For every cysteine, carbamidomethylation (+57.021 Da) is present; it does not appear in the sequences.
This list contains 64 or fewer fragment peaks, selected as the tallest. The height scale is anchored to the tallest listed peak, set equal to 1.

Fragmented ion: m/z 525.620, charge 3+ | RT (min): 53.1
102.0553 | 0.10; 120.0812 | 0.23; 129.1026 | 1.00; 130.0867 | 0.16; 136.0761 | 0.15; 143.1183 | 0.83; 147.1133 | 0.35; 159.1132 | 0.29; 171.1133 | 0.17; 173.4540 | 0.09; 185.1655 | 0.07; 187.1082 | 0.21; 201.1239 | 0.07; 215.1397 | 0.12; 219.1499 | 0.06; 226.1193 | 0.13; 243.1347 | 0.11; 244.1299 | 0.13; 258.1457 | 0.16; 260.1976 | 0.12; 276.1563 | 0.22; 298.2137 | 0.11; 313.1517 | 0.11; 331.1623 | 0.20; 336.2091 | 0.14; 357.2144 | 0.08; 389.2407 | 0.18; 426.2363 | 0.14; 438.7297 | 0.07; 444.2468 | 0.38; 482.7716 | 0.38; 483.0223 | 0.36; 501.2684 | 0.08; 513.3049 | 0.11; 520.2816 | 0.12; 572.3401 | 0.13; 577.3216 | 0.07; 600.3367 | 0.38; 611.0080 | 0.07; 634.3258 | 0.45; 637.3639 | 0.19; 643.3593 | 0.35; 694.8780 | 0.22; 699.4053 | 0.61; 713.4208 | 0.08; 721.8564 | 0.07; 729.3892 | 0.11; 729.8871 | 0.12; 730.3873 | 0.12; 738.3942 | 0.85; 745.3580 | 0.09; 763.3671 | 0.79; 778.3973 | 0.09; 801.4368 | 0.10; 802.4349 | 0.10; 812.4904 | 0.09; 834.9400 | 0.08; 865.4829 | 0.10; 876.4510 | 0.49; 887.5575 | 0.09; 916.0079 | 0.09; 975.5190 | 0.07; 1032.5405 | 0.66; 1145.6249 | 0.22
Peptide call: VSDKIGVIENMLEK (confidence 99%)
Chemical formula: C68H119N17O23S | Calculated monoisotopic mass: 1573.8385 Da | Cleavages seen: 13 of 13 | Observed mass: 1573.838 Da
Peak identities:
102.0553 | 0.10 "Imm-E"; 120.0812 | 0.23 "?"; 129.1026 | 1.00 "y(1)-H2O+"; 130.0867 | 0.16 "y(1)-NH3+"; 136.0761 | 0.15 "?"; 143.1183 | 0.83 "IG-CO internal"; 147.1133 | 0.35 "y(1)+"; 159.1132 | 0.29 "a(2)+"; 171.1133 | 0.17 "IG internal"; 173.4540 | 0.09 "?"; 185.1655 | 0.07 "?"; 187.1082 | 0.21 "b(2)+"; 201.1239 | 0.07 "?"; 215.1397 | 0.12 "IE-CO internal"; 219.1499 | 0.06 "?"; 226.1193 | 0.13 "?"; 243.1347 | 0.11 "IE internal"; 244.1299 | 0.13 "DK internal"; 258.1457 | 0.16 "y(2)-H2O+"; 260.1976 | 0.12 "?"; 276.1563 | 0.22 "y(2)+"; 298.2137 | 0.11 "?"; 313.1517 | 0.11 "SDK-H2O internal"; 331.1623 | 0.20 "SDK internal"; 336.2091 | 0.14 "?"; 357.2144 | 0.08 "DKI internal"; 389.2407 | 0.18 "y(3)+"; 426.2363 | 0.14 "?"; 438.7297 | 0.07 "y(7)++"; 444.2468 | 0.38 "SDKI internal"; 482.7716 | 0.38 "?"; 483.0223 | 0.36 "?"; 501.2684 | 0.08 "?"; 513.3049 | 0.11 "?"; 520.2816 | 0.12 "y(4)+"; 572.3401 | 0.13 "a(6)+"; 577.3216 | 0.07 "?"; 600.3367 | 0.38 "b(6)+"; 611.0080 | 0.07 "?"; 634.3258 | 0.45 "y(5)+"; 637.3639 | 0.19 "y(11)++"; 643.3593 | 0.35 "?"; 694.8780 | 0.22 "y(12)++"; 699.4053 | 0.61 "b(7)+"; 713.4208 | 0.08 "?"; 721.8564 | 0.07 "?"; 729.3892 | 0.11 "y(13)-H2O++"; 729.8871 | 0.12 "y(13)-NH3++"; 730.3873 | 0.12 "y(13)-NH3++ iso1"; 738.3942 | 0.85 "y(13)++"; 745.3580 | 0.09 "y(6)-H2O+"; 763.3671 | 0.79 "y(6)+"; 778.3973 | 0.09 "?"; 801.4368 | 0.10 "?"; 802.4349 | 0.10 "?"; 812.4904 | 0.09 "b(8)+"; 834.9400 | 0.08 "?"; 865.4829 | 0.10 "?"; 876.4510 | 0.49 "y(7)+"; 887.5575 | 0.09 "?"; 916.0079 | 0.09 "?"; 975.5190 | 0.07 "y(8)+"; 1032.5405 | 0.66 "y(9)+"; 1145.6249 | 0.22 "y(10)+"

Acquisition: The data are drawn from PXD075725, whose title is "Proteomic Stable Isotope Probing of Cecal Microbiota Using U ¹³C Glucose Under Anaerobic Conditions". Sample conditions: organism: mouse cecal microbiota; treatment: 100% U-13C glucose labelling; medium: deoxygenated M9 medium with 0.3 g/L sodium thioglycolate; setting: anaerobic incubation. Digest: trypsin. Instrument: Orbitrap Fusion Lumos; fragmentation: HCD.